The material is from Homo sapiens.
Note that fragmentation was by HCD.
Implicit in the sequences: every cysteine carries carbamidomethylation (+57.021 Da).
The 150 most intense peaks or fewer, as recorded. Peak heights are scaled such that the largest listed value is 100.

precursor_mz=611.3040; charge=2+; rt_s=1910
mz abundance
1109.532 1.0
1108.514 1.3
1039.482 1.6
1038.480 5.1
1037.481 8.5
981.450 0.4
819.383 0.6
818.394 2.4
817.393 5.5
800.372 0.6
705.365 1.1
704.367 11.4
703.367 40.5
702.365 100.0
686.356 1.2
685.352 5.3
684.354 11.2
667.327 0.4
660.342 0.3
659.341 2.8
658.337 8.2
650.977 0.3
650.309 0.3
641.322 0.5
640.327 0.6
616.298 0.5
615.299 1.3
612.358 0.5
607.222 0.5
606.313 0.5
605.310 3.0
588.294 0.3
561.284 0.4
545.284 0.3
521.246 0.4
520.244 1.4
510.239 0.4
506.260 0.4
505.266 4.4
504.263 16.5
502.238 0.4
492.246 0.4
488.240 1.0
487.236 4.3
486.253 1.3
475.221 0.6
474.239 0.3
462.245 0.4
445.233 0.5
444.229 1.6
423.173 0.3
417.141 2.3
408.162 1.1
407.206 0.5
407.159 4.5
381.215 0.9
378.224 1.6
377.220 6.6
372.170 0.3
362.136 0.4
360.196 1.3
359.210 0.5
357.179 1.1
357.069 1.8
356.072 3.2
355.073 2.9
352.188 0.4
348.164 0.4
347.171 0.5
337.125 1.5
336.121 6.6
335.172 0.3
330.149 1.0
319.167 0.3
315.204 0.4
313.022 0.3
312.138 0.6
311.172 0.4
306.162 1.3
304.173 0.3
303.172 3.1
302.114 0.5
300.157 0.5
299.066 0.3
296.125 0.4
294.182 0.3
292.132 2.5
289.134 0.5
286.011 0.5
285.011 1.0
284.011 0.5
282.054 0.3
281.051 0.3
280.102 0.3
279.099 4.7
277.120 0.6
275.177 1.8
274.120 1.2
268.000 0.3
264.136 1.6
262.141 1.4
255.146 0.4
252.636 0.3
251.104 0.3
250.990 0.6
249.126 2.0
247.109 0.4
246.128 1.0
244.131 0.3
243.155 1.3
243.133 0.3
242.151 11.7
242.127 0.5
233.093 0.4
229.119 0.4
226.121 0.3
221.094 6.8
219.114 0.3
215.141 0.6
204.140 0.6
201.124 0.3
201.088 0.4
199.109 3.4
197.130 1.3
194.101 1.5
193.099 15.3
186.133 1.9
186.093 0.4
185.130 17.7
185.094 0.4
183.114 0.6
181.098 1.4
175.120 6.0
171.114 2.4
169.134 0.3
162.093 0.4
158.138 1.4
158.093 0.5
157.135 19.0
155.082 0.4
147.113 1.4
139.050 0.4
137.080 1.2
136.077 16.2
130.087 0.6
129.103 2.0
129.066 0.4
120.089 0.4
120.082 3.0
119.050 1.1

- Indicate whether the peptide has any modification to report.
  The answer is no.

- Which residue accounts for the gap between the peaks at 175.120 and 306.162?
  The match is methionine (M): gap 131.042, residue mass 131.040.

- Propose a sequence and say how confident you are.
  #1 LAGYDPTPTMR | 99%

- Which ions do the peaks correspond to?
  int AG 129.066; Y immonium 136.077; Y immonium iso1 137.080; a2 157.135; y1-NH3 158.093; a2 iso1 158.138; int PT-CO 171.114; y1 175.120; int PT-H2O 181.098; b2 185.130; b2 iso1 186.133; int GY-CO 193.099; int GY-CO iso1 194.101; int PT 199.109; int GY 221.094; b3 242.151; b3 iso1 243.155; int YD-CO 251.104; int YD 279.099; int YD iso1 280.102; y2-NH3 289.134; int AGY 292.132; int TPT 300.157; y2 306.162; int PTM-H2O 312.138; int PTM 330.149; int GYD 336.121; int GYD iso1 337.125; int AGYD 407.159; y3 407.206; int AGYD iso1 408.162; y4-H2O 486.253; y4-NH3 487.236; y4-NH3 iso1 488.240; a5 492.246; b5-H2O 502.238; y4 504.263; y4 iso1 505.266; y9-H2O 2+ 510.239; b5 520.244; b5 iso1 521.246; y5 605.310; y5 iso1 606.313; y6-H2O 684.354; y6-H2O iso1 685.352; y6-H2O iso2 686.356; y6 702.365; y6 iso1 703.367; y6 iso2 704.367; y6 iso3 705.365; y7-NH3 800.372; y7 817.393; y7 iso1 818.394; y9 1037.481; y9 iso1 1038.480; y9 iso2 1039.482; y10 1108.514